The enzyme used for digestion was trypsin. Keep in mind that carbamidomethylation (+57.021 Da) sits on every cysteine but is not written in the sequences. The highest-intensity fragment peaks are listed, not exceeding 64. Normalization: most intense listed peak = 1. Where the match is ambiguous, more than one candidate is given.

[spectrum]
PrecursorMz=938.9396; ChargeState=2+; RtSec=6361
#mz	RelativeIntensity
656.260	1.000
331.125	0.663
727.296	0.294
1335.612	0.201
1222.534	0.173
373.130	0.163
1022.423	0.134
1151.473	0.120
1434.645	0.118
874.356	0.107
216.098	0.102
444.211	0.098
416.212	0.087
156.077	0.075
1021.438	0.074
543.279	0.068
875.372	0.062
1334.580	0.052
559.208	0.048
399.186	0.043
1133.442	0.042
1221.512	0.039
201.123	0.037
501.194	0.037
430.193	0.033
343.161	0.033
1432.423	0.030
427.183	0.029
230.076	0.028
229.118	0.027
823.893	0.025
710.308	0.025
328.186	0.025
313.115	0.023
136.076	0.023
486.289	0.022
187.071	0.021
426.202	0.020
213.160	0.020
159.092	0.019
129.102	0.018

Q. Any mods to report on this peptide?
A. No modifications to list.

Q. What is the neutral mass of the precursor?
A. By the relation M = (m/z − 1.00728) × 2, M is 1875.865 Da.

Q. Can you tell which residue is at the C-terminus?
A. H (histidine).

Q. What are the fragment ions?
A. 656.26 (y5), 331.13 (b3), 727.30 (y6), 373.13 (y3), 874.36 (y7), 216.10 (b2), 444.21 (b4), 416.21 (a4), 156.08 (y1), 1021.44 (y8), 543.28 (b5), 1334.58 (y11), 559.21 (y4), 1221.51 (y10), 201.12 (internal DI-CO), 501.19 (internal PWCG), 343.16 (internal NDI), 427.18 (b4-NH3), 230.08 (internal ND), 229.12 (internal DI), 328.19 (internal DIV), 313.12 (b3-H2O), 426.20 (b4-H2O), 213.16 (internal IV), 159.09 (immonium W)

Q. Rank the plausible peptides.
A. {"TNDIVLAEFFAPWCGH": "99%"}

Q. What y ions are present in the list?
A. y1, y3, y4, y5, y6, y7, y8, y10 and y11.